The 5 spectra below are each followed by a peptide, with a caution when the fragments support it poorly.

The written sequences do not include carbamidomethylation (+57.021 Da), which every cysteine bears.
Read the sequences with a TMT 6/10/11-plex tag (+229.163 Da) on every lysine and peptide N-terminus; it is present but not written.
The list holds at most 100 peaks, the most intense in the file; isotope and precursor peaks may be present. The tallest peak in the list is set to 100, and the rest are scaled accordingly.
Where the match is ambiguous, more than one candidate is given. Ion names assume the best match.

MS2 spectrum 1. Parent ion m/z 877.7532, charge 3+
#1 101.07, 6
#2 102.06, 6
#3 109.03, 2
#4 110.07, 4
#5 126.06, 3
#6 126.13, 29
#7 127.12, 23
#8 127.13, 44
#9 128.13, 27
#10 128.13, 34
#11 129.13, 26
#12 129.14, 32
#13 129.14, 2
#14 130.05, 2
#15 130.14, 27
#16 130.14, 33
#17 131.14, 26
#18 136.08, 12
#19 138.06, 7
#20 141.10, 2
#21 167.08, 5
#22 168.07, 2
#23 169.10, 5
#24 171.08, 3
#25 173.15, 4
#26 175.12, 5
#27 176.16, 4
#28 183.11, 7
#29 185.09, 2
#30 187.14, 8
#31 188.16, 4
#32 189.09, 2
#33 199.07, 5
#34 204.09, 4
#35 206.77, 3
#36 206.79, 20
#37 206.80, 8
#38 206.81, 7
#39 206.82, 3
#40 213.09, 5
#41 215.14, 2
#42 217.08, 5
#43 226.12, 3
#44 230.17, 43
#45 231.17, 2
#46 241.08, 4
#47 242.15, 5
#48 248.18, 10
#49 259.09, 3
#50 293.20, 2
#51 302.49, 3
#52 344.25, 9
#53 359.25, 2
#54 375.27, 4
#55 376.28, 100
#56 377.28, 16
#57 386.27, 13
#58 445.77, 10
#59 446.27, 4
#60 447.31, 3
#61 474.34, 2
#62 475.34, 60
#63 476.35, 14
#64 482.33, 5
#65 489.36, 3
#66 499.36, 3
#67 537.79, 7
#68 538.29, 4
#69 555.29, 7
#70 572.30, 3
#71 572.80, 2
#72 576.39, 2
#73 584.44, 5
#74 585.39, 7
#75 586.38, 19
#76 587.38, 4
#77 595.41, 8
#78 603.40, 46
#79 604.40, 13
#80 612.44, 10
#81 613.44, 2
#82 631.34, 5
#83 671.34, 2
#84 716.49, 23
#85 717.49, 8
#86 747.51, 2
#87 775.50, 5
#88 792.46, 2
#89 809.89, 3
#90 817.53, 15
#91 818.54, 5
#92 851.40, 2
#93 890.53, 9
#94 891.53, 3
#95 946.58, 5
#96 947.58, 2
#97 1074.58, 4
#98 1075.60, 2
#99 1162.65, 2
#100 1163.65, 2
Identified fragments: nothing assigned
Match: unassigned

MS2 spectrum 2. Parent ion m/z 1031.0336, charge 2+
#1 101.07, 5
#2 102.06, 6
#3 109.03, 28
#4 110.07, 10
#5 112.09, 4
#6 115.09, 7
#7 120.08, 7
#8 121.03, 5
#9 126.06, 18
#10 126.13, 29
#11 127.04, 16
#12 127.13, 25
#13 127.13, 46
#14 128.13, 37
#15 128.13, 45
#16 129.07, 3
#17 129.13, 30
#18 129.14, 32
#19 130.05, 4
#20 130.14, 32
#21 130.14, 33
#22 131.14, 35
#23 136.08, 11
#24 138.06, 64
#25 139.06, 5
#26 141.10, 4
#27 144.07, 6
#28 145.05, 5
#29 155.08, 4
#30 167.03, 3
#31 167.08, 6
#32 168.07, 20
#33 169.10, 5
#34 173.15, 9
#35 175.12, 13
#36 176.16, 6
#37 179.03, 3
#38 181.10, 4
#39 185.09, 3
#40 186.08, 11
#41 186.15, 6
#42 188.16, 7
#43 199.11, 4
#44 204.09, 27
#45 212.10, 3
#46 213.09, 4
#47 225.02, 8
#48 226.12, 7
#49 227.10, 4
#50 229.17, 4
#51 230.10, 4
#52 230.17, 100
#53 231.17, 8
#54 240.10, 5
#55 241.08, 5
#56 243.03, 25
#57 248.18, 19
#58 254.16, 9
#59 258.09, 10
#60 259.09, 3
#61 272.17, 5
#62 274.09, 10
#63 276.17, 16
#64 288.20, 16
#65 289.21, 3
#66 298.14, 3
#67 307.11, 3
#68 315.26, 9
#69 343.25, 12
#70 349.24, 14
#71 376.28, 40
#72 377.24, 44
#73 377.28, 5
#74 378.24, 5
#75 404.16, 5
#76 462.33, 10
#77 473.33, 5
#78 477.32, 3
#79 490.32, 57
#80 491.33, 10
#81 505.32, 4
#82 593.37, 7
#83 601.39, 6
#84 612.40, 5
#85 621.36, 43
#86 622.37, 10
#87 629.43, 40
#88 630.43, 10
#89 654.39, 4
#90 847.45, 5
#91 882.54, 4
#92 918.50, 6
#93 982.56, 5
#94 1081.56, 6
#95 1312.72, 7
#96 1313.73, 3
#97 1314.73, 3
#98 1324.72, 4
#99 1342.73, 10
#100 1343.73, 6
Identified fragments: 376.28 [y1 +K]; 629.43 [y3 +PR]; 377.24 [b1 +F]; 490.32 [b2 +L]; 621.36 [b3 +M]; 847.45 [b5 +PE]; 918.50 [b6 +A]; 1081.56 [b7 +Y]; 612.40 [y3-NH3]; 882.54 [y6-H3PO4]; 1342.73 [y10-H3PO4]; 349.24 [a1]; 462.33 [a2]; 593.37 [a3]; 298.14 [int PEA]; 102.06 [imm(E)]; 112.09 [imm(R-NH3)]; 120.08 [imm(F)]; 136.08 [imm(Y)]; 230.17 [tag ion]; 126.13 [tag reporter]; 127.13 [tag reporter]; 127.13 [tag reporter]; 128.13 [tag reporter]; 128.13 [tag reporter]; 129.13 [tag reporter]; 129.14 [tag reporter]; 130.14 [tag reporter]; 130.14 [tag reporter]; 131.14 [tag reporter]; 231.17 [tag ion isotope]; 377.28 [y1 isotope]; 378.24 [b1 isotope]; 491.33 [b2 isotope]; 622.37 [b3 isotope]; 630.43 [y3 isotope]; 1343.73 [y10-H3PO4 isotope]
Match: FLMPEAYPSS[+79.9663]PRK (confidence 90%); FLMPEAYPS[+79.9663]SPRK (confidence 10%)
The doubt is over which residue is modified.
Calculated monoisotopic mass: 2060.0572 Da; Share of listed intensity explained: 60%; Source protein: Signal-induced proliferation-associated 1-like protein 1 (SIPA1L1, O43166); Position in protein: 153-165; Taxon: Homo sapiens

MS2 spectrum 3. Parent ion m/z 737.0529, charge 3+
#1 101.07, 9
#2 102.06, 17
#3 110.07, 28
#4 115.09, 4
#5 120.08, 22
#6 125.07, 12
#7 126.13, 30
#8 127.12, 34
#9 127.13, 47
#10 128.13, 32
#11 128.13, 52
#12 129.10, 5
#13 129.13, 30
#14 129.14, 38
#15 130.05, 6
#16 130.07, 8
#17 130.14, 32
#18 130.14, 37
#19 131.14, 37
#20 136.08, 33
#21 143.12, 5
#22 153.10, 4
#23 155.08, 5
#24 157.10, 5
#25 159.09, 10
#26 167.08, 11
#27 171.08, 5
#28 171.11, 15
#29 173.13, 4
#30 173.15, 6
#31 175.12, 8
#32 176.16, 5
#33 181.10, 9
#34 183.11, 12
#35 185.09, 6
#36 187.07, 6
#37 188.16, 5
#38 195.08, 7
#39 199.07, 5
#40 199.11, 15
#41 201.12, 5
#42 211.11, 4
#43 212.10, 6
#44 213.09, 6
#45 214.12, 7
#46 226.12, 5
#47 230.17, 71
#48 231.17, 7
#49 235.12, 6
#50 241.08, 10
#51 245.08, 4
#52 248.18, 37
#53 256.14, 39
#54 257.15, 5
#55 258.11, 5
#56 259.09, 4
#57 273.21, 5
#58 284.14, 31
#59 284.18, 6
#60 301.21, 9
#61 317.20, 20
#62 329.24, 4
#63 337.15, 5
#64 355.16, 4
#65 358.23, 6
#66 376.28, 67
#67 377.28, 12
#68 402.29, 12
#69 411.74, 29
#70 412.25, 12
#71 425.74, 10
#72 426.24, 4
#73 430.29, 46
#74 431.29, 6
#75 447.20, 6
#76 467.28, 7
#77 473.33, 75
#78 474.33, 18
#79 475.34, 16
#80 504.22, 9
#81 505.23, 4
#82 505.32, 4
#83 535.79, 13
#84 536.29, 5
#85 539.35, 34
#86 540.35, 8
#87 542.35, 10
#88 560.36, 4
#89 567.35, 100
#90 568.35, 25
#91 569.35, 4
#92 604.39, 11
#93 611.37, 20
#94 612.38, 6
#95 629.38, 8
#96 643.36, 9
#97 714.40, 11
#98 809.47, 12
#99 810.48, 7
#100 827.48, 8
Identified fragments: 376.28 [y1 +K]; 473.33 [y2 +P]; 560.36 [y3 +S]; 317.20 [b1 +S]; 430.29 [b2 +L]; 567.35 [b3 +H]; 284.18 [b3++]; 425.74 [b5++ +PW]; 535.79 [b7++ +YG]; 542.35 [y3-H2O]; 629.38 [y4-H3PO4]; 827.48 [y6-H3PO4]; 402.29 [a2]; 539.35 [a3]; 143.12 [int GI-CO]; 157.10 [int SP-CO]; 167.08 [int SP-H2O]; 171.11 [int GI]; 181.10 [int TP-H2O]; 185.09 [int SP]; 199.11 [int TP]; 235.12 [int HP]; 256.14 [int PW-CO]; 284.14 [int PW]; 447.20 [int PWY]; 504.22 [int PWYG]; 110.07 [imm(H)]; 136.08 [imm(Y)]; 159.09 [imm(W)]; 230.17 [tag ion]; 126.13 [tag reporter]; 127.12 [tag reporter]; 127.13 [tag reporter]; 128.13 [tag reporter]; 128.13 [tag reporter]; 129.13 [tag reporter]; 129.14 [tag reporter]; 130.14 [tag reporter]; 130.14 [tag reporter]; 131.14 [tag reporter]; 231.17 [tag ion isotope]; 257.15 [int PW-CO isotope]; 377.28 [y1 isotope]; 426.24 [b5++ isotope]; 431.29 [b2 isotope]; 474.33 [y2 isotope]; 505.23 [int PWYG isotope]; 536.29 [b7++ isotope]; 540.35 [a3 isotope]; 568.35 [b3 isotope]; 569.35 [b3 2nd isotope]
Match: SLHPWYGITPTS[+79.9663]SPK (confidence 50%); SLHPWYGIT[+79.9663]PTSSPK (confidence 20%); SLHPWYGITPTSS[+79.9663]PK (confidence 20%); SLHPWYGITPT[+79.9663]SSPK (confidence 10%)
The doubt is over which residue is modified.
Source protein: MICAL-like protein 1 (MICALL1, Q8N3F8); Position in protein: 459-473; Taxon: Homo sapiens

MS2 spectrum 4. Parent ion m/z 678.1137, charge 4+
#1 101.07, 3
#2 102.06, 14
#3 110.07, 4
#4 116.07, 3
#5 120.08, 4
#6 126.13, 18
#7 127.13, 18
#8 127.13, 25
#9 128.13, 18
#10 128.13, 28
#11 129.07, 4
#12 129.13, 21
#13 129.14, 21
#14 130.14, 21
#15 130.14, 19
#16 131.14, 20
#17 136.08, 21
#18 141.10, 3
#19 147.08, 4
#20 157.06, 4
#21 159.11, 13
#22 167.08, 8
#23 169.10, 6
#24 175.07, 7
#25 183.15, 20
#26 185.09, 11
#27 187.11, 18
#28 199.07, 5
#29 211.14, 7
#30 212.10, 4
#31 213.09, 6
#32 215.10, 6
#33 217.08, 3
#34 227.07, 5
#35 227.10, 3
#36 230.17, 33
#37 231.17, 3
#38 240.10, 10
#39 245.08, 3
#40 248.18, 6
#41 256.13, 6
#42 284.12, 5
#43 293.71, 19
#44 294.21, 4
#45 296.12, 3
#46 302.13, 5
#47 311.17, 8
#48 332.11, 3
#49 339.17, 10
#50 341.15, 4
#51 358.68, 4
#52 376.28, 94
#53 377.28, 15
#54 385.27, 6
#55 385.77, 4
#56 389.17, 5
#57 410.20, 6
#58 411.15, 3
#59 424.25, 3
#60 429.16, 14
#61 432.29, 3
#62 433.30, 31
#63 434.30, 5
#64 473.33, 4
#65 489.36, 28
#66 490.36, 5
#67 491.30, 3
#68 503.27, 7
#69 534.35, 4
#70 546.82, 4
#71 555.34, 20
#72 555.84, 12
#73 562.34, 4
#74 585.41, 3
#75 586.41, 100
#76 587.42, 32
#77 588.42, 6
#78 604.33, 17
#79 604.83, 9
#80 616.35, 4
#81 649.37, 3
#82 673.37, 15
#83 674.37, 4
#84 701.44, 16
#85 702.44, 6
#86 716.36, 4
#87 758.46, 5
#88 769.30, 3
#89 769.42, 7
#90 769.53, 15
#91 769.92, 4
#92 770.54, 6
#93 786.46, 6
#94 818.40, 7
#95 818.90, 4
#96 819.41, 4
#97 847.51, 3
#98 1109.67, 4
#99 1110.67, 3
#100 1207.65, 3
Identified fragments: nothing assigned
Match: none found

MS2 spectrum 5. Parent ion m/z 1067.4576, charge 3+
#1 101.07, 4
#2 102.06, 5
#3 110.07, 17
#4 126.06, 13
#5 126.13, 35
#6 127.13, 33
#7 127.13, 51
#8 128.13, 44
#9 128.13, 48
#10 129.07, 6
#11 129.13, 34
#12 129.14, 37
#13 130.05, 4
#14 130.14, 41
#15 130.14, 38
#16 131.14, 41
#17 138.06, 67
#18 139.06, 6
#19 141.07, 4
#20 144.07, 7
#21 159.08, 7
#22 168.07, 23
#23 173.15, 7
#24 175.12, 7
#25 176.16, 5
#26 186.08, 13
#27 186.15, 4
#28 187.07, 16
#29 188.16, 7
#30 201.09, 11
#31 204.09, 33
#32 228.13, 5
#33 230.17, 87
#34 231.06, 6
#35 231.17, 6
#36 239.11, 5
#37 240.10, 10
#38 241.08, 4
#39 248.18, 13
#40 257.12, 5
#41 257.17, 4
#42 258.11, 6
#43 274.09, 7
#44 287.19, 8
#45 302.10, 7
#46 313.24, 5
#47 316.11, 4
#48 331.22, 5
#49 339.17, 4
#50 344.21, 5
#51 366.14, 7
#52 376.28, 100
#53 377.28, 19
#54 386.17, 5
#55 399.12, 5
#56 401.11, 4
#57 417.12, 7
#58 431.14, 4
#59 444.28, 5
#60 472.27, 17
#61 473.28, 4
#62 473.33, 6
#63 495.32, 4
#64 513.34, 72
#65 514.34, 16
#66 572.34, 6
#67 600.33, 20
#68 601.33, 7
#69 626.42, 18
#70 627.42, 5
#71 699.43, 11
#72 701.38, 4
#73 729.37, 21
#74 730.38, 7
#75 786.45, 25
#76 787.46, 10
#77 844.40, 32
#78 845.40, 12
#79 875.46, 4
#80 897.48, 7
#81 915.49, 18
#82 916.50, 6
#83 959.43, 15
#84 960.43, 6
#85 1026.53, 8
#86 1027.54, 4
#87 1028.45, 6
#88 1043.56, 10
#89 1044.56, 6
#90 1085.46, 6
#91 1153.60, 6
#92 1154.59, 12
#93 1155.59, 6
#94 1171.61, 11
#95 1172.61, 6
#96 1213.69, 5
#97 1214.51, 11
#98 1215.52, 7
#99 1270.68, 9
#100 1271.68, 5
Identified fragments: 376.28 [y1 +K]; 513.34 [y2 +H]; 257.17 [y2++]; 626.42 [y3 +L]; 786.45 [y4 +C]; 915.49 [y5 +E]; 1043.56 [y6 +Q]; 1171.61 [y7 +Q]; 1270.68 [y8 +V]; 287.19 [b1 +G]; 344.21 [b2 +G]; 472.27 [b3 +Q]; 600.33 [b4 +Q]; 729.37 [b5 +E]; 844.40 [b6 +D]; 959.43 [b7 +D]; 495.32 [y2-H2O]; 897.48 [y5-H2O]; 1026.53 [y6-NH3]; 1153.60 [y7-H2O]; 1154.59 [y7-NH3]; 1028.45 [b8-H3PO4]; 1085.46 [b9-H3PO4]; 1214.51 [b10-H3PO4]; 444.28 [a3]; 572.34 [a4]; 701.38 [a5]; 159.08 [int GE-CO]; 187.07 [int GE]; 201.09 [int AE]; 228.13 [int VQ]; 231.06 [int DD]; 240.10 [int QE-H2O]; 257.12 [int QQ]; 258.11 [int QE]; 302.10 [int GED]; 316.11 [int EGE]; 386.17 [int QQE]; 417.12 [int GEDD]; 431.14 [int EGED]; 101.07 [imm(Q)]; 102.06 [imm(E)]; 110.07 [imm(H)]; 230.17 [tag ion]; 126.13 [tag reporter]; 127.13 [tag reporter]; 127.13 [tag reporter]; 128.13 [tag reporter]; 128.13 [tag reporter]; 129.13 [tag reporter]; 129.14 [tag reporter]; 130.14 [tag reporter]; 130.14 [tag reporter]; 131.14 [tag reporter]; 231.17 [tag ion isotope]; 377.28 [y1 isotope]; 473.28 [b3 isotope]; 514.34 [y2 isotope]; 601.33 [b4 isotope]; 627.42 [y3 isotope]; 730.38 [b5 isotope]; 787.46 [y4 isotope]; 845.40 [b6 isotope]; 916.50 [y5 isotope]; 960.43 [b7 isotope]; 1027.54 [y6-NH3 isotope]; 1044.56 [y6 isotope]; 1155.59 [y7-NH3 isotope]; 1172.61 [y7 isotope]; 1215.52 [b10-H3PO4 isotope]; 1271.68 [y8 isotope]
Match: GGQQEDDS[+79.9663]GEGEDDAEVQQECLHK selected as M+2 (confidence 99%)
Calculated monoisotopic mass: 3197.3498 Da; Share of listed intensity explained: 80%; Source protein: Negative elongation factor C/D (NELFCD, Q8IXH7); Position in protein: 27-50; Taxon: Homo sapiens

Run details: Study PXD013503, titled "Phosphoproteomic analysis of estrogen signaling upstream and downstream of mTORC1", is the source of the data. The sample originates from Homo sapiens. Mass spectrometer used: Q Exactive.